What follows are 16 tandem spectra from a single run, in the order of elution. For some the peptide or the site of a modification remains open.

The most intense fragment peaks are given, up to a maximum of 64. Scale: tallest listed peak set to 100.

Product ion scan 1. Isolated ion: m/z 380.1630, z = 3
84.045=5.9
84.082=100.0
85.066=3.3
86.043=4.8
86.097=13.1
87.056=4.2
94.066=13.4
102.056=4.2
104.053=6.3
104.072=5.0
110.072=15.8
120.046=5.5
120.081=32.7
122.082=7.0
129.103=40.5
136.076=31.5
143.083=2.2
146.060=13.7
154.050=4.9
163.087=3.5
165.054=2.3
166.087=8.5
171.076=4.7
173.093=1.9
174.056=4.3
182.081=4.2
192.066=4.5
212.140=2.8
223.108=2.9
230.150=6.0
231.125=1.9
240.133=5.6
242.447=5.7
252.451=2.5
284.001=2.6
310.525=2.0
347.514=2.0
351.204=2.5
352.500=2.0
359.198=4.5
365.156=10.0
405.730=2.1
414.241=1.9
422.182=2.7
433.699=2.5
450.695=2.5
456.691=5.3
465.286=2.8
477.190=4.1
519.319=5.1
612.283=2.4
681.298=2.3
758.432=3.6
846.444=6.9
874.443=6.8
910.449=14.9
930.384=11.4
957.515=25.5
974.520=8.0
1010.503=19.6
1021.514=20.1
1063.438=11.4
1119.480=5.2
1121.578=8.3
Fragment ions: none
Top hit: unassigned

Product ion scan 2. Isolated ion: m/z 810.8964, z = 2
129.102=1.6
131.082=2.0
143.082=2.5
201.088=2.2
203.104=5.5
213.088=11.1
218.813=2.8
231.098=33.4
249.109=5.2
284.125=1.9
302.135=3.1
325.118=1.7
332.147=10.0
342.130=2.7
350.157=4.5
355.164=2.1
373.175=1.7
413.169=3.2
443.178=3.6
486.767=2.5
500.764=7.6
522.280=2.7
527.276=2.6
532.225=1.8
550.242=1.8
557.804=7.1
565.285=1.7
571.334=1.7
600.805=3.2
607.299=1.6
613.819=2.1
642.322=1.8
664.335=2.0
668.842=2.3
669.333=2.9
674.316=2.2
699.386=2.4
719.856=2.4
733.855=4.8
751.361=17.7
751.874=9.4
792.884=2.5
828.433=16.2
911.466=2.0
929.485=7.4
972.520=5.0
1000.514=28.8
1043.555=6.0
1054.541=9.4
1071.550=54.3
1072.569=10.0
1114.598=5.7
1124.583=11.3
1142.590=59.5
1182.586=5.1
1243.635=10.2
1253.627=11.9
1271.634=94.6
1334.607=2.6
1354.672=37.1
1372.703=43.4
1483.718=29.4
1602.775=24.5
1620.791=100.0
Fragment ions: 249.109 y2 +ET, 350.157 y3 +T, 550.242 y5 +AE, 1334.607 y12, 571.334 b5, 699.386 b6 +Q, 828.433 b7 +E, 929.485 b8 +T, 1000.514 b9 +A, 500.764 b9++, 1071.550 b10 +A, 1142.590 b11 +A, 1271.634 b12 +E, 1372.703 b13 +T, 751.361 b14++ +E, 231.098 y2-H2O, 332.147 y3-H2O, 532.225 y5-H2O, 911.466 b8-H2O, 1054.541 b10-NH3, 527.276 b10-H2O++, 1124.583 b11-H2O, 1253.627 b12-H2O, 1354.672 b13-H2O, 1483.718 b14-H2O, 131.082 a2, 972.520 a9, 1043.555 a10, 1114.598 a11, 1243.635 a12, 1620.791 precursor, 143.082 AA internal, 201.088 AE internal, 284.125 ETA-H2O internal, 302.135 ETA internal, 373.175 ETAA internal
Top hit: SAKRQQETAAAETET
Confidence: 0.99
Modified residues: none | Calculated monoisotopic mass: 1619.7751 Da

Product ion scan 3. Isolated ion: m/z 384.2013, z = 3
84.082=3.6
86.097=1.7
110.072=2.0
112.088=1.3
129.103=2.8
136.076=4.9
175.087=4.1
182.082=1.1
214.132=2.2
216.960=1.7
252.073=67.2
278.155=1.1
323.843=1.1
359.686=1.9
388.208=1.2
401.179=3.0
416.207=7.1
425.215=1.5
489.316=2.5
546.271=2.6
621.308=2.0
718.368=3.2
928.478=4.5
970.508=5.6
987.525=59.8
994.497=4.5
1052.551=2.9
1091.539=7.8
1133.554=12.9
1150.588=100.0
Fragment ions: none
Top hit: unknown

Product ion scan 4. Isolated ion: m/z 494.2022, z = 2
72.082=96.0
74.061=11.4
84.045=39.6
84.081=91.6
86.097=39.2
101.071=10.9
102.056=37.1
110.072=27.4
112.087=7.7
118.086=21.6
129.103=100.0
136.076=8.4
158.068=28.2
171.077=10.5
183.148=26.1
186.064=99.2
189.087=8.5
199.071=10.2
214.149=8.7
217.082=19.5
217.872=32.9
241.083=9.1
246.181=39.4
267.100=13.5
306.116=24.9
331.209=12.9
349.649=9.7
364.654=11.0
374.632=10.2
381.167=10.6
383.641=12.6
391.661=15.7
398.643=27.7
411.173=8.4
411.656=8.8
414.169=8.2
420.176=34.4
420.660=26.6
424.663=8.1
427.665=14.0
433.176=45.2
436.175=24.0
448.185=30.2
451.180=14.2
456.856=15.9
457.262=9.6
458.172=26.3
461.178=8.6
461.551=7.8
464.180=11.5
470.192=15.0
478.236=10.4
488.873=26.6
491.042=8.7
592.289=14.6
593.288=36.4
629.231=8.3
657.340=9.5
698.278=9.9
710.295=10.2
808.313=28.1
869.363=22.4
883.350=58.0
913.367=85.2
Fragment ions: none
Top hit: not identified

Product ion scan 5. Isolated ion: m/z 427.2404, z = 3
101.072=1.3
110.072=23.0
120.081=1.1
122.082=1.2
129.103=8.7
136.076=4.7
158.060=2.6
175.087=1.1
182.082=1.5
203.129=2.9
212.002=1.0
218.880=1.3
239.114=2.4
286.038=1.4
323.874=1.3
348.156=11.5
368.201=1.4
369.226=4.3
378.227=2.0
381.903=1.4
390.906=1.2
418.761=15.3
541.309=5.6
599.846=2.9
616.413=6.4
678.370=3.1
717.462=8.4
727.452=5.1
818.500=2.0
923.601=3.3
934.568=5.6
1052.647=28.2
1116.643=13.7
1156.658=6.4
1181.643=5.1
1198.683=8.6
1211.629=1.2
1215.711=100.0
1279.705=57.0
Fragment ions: none
Top hit: unknown

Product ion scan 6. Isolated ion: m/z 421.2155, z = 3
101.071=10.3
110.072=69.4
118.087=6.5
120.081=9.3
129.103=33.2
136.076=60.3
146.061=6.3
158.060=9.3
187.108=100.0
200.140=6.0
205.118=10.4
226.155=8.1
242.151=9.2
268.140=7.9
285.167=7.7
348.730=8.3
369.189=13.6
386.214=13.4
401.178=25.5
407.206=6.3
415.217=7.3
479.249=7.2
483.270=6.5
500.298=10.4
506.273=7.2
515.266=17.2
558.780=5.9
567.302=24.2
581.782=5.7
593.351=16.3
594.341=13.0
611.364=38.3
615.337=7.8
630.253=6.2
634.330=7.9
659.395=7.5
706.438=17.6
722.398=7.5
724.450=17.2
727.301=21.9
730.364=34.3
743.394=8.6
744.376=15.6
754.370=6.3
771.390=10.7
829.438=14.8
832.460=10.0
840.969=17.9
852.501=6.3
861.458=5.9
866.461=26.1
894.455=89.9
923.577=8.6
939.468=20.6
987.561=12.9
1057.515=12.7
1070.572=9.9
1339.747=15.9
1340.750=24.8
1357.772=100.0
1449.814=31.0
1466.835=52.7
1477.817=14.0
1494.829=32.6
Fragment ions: 118.087 y1 +V, 205.118 y2 +S, 861.458 y7, 401.178 b3 +RED, 894.455 b7, 1057.515 b8 +Y, 187.108 y2-H2O, 268.140 b2-H2O, 866.461 a7, 110.072 H immonium, 136.076 Y immonium
Top hit: REDSRLHYSV
Confidence: 0.75

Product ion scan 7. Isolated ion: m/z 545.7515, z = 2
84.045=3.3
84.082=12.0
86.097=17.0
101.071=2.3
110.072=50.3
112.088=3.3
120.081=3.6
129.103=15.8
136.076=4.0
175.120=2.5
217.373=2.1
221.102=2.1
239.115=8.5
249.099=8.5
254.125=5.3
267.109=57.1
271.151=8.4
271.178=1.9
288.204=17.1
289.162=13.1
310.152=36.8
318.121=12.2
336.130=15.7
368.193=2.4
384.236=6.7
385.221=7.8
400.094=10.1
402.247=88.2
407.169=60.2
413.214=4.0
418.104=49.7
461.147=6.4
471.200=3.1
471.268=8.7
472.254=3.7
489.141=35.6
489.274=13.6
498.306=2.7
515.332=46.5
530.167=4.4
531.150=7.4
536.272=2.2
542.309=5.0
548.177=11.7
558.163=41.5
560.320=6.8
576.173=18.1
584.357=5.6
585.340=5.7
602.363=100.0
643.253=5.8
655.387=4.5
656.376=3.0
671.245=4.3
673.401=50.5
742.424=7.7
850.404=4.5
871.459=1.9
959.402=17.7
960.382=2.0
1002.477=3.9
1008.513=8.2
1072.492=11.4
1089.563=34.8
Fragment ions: none
Top hit: unknown

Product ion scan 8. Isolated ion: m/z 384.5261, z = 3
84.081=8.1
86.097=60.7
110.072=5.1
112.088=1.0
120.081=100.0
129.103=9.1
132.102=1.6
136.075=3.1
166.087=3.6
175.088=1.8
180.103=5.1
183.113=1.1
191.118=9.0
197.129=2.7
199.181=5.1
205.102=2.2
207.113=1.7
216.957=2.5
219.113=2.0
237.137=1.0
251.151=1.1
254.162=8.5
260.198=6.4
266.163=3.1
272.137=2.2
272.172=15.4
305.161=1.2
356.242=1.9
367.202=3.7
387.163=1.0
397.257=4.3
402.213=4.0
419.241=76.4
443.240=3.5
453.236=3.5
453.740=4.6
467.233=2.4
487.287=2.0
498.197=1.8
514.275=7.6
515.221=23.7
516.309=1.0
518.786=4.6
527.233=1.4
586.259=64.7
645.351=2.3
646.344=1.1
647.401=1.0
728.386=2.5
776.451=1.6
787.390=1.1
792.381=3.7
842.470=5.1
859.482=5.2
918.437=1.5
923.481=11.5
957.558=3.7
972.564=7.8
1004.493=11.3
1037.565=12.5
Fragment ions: 166.087 y1 +F, 419.241 y3 +PR, 467.233 y7++, 1004.493 y8 +A, 219.113 b2 +FA, 305.161 y2-NH3, 402.213 y3-NH3, 787.390 y6-H2O, 191.118 a2, 387.163 DRD internal, 515.221 QDRD internal, 112.088 R-NH3 immonium, 120.081 F immonium
Top hit: FAQDRDPRF
Confidence: 0.70

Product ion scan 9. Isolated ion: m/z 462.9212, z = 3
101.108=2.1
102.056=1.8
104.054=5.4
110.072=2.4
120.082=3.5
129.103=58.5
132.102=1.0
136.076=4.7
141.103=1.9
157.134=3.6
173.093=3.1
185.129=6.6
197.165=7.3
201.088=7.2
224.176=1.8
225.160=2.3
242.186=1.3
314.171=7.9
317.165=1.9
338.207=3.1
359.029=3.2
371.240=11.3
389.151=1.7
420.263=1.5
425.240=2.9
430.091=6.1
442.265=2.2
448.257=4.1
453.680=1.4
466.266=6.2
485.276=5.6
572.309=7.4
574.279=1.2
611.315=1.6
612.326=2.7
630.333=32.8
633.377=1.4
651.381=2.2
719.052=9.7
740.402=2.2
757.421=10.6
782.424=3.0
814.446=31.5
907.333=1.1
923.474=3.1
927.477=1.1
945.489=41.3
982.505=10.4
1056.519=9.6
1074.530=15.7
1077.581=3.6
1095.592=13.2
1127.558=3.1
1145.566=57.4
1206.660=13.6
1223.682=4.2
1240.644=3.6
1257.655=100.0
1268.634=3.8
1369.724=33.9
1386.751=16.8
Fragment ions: none
Top hit: no reliable match

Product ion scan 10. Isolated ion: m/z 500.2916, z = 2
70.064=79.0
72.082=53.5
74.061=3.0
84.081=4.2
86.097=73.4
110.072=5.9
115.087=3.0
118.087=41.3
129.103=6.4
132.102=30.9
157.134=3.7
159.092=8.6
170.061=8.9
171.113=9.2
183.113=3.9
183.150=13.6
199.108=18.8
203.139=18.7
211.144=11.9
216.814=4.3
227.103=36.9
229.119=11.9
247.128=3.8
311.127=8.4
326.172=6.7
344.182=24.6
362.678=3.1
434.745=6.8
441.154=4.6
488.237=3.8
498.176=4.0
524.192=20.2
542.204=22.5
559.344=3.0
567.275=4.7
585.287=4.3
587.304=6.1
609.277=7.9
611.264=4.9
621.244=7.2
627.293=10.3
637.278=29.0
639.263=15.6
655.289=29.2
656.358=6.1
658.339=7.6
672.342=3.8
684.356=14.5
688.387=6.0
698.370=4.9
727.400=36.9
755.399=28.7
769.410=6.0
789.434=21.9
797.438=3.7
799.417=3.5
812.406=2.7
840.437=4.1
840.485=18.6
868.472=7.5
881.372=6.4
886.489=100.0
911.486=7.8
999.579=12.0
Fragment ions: 132.102 y1 +L, 203.139 y2 +A, 559.344 y5 +KEV, 688.387 y6 +E, 789.434 y7 +T, 886.489 y8 +P, 211.144 b2 +LP, 698.370 b6, 797.438 b7 +V, 868.472 b8 +A, 434.745 b8++, 183.150 a2, 840.485 a8, 171.113 VA internal, 199.108 PT internal, 229.119 EV internal, 488.237 TEKE internal, 585.287 PTEKE internal, 684.356 PTEKEV internal, 70.064 P immonium, 72.082 V immonium, 74.061 T immonium, 84.081 K-NH3 immonium, 86.097 L/I immonium
Top hit: LPTEKEVAL
Confidence: 0.95
Modified residues: none | Calculated monoisotopic mass: 998.5648 Da

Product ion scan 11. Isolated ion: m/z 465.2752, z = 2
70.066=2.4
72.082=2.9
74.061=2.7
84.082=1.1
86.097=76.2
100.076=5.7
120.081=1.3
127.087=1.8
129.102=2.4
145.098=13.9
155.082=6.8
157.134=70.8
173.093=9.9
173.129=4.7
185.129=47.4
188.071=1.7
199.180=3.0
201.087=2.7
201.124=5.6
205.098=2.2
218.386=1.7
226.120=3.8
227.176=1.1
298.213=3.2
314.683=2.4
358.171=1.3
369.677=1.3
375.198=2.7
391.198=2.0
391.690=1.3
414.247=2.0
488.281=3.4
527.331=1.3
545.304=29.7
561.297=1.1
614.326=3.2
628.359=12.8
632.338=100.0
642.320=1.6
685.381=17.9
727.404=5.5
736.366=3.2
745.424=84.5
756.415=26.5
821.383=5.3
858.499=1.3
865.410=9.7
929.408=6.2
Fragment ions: 375.198 y3 +REA, 488.281 y4 +L, 545.304 y5 +G, 632.338 y6 +S, 745.424 y7 +L, 858.499 y8 +L, 185.129 b2 +AL, 298.213 b3 +L, 201.087 y2-H2O, 358.171 y3-NH3, 614.326 y6-H2O, 727.404 y7-H2O, 157.134 a2, 173.129 LS-CO internal, 199.180 LL-CO internal, 201.124 LS internal, 227.176 LL internal, 414.247 SGLR internal, 86.097 L/I immonium
Top hit: ALLSGLREA
Confidence: 0.98
Modified residues: none | Calculated monoisotopic mass: 928.5342 Da

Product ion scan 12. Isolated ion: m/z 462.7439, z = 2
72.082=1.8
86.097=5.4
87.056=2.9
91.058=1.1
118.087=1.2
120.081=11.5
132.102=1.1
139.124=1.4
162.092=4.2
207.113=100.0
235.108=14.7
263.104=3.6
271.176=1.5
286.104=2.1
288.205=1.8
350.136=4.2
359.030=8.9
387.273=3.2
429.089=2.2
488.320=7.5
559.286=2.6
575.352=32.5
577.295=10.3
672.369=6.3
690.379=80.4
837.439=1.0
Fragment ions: 132.102 y1 +L, 288.205 y2 +R, 387.273 y3 +V, 488.320 y4 +T, 575.352 y5 +S, 690.379 y6 +D, 235.108 b2 +SF, 350.136 b3 +D, 271.176 y2-NH3, 672.369 y6-H2O, 207.113 a2, 263.104 FD internal, 72.082 V immonium, 86.097 L/I immonium, 120.081 F immonium
Top hit: SFDSTVRL
Confidence: 0.99
Modified residues: none | Calculated monoisotopic mass: 923.4712 Da

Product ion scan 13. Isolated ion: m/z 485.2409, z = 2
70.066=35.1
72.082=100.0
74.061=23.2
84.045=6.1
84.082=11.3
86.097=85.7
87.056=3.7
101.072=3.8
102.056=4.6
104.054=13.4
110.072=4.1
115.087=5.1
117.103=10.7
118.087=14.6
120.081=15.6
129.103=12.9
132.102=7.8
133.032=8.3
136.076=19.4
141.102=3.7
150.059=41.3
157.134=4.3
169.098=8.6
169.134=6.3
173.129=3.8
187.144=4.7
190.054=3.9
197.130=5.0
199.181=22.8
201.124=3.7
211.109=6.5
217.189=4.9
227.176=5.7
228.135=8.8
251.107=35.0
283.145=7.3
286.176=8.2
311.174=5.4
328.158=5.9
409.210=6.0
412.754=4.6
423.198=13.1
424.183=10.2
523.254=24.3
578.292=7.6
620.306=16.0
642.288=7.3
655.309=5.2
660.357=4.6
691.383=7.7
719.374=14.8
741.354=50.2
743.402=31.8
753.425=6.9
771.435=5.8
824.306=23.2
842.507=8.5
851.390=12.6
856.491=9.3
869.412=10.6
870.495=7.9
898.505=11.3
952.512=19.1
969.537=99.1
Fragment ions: 150.059 y1 +M, 251.107 y2 +T, 197.130 b2 +VP, 311.174 b3 +N, 523.254 b5 +PD, 620.306 b6 +P, 719.374 b7 +V, 169.134 a2, 691.383 a7, 409.210 PDPV internal, 424.183 PNPD internal, 70.066 P immonium, 72.082 V immonium, 74.061 T immonium, 87.056 N immonium, 104.054 M immonium
Top hit: VPNPDPVTM
Confidence: 0.95
Modified residues: none | Calculated monoisotopic mass: 968.4637 Da

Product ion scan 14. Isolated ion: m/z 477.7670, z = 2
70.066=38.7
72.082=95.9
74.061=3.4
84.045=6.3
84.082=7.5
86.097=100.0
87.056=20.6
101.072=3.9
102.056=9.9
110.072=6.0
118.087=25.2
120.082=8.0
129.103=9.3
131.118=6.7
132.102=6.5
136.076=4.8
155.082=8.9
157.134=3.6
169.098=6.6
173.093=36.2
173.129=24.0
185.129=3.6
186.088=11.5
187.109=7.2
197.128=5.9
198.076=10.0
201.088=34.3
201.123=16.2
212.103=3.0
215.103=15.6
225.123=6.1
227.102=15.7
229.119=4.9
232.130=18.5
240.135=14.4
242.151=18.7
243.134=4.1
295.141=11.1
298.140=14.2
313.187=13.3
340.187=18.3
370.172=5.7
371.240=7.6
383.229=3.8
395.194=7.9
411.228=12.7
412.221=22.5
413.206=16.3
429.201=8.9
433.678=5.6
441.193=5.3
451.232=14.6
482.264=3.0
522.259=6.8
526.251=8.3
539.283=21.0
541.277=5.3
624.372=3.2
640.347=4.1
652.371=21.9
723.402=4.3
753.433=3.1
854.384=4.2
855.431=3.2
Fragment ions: 118.087 y1 +V, 232.130 y2 +N, 242.151 b2 +LQ, 313.187 b3 +A, 539.283 b5 +PE, 652.371 b6 +L, 723.402 b7 +A, 215.103 y2-NH3, 225.123 b2-NH3, 522.259 b5-NH3, 624.372 a6, 157.134 LA-CO internal, 169.098 AP internal, 185.129 LA internal, 186.088 AN internal, 227.102 PE internal, 243.134 EL internal, 298.140 APE internal, 340.187 PEL internal, 70.066 P immonium, 72.082 V immonium, 84.045 E-H2O immonium, 86.097 L/I immonium, 87.056 N immonium, 101.072 Q immonium, 102.056 E immonium
Top hit: LQAPELANV
Confidence: 0.95
Modified residues: none | Calculated monoisotopic mass: 953.5182 Da

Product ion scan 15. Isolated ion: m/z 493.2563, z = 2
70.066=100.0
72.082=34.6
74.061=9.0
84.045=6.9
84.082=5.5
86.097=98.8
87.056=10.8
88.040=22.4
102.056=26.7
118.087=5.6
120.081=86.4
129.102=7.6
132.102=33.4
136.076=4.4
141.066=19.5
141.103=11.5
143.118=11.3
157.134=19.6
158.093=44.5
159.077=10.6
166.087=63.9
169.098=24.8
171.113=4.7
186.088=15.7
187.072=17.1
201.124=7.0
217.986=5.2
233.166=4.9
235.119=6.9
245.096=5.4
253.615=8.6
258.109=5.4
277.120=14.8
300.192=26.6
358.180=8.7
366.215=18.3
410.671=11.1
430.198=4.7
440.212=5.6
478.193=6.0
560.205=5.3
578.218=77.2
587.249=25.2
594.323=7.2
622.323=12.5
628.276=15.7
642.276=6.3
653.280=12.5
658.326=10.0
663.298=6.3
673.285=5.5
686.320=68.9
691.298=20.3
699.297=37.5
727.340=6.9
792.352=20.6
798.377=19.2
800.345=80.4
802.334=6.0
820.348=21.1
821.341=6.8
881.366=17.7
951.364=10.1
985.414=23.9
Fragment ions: 132.102 y1 +L, 300.192 y3 +PA, 245.096 b2 +M(+15.99)P, 358.180 b3 +I, 587.249 b6 +GGD, 686.320 b7 +V, 622.323 b7-CH4SO, 658.326 a7, 440.212 PIGGD internal, 70.066 P immonium, 72.082 V immonium, 86.097 L/I immonium, 88.040 D immonium
Top hit: M(+15.99)PIGGDVPAL
Confidence: 0.70

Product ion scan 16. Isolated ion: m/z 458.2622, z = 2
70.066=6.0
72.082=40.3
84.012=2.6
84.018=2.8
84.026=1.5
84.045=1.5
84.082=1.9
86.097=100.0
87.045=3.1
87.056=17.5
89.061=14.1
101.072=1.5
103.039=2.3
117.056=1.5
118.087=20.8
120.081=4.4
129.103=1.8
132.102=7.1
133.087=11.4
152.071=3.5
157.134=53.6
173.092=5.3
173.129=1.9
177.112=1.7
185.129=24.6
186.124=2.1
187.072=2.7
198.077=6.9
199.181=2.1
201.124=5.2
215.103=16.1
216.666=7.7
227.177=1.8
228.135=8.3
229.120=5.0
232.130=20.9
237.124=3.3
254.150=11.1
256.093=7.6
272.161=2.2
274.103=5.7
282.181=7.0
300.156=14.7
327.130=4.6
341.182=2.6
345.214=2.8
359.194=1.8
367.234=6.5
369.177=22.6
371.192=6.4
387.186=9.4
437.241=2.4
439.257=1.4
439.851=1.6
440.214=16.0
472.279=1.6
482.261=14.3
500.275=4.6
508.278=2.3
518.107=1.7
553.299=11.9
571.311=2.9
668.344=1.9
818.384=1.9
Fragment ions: 118.087 y1 +V, 232.130 y2 +N, 345.214 y3 +L, 185.129 b2 +AL, 300.156 b3 +D, 371.192 b4 +A, 571.311 b6 +SI, 215.103 y2-NH3, 440.214 b5-H2O, 553.299 b6-H2O, 157.134 a2, 272.161 a3, 173.129 SI-CO internal, 187.072 DA internal, 199.181 IL-CO internal, 201.124 SI internal, 227.177 IL internal, 228.135 LN internal, 229.120 LD internal, 256.093 DAS-H2O internal, 274.103 DAS internal, 387.186 LDAS internal, 72.082 V immonium, 86.097 L/I immonium, 87.056 N immonium
Top hit: ALDASILNV
Confidence: 0.90
Modified residues: none | Calculated monoisotopic mass: 914.5073 Da

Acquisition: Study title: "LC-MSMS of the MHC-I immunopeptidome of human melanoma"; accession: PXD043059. Sampled organism(s): Homo sapiens. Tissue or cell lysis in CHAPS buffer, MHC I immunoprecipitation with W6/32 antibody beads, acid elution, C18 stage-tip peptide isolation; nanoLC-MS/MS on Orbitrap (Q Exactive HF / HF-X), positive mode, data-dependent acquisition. Recorded for this sample: extract: MHC class I immunoprecipitated peptides. The spectra come from peptides that were not subjected to protease digestion.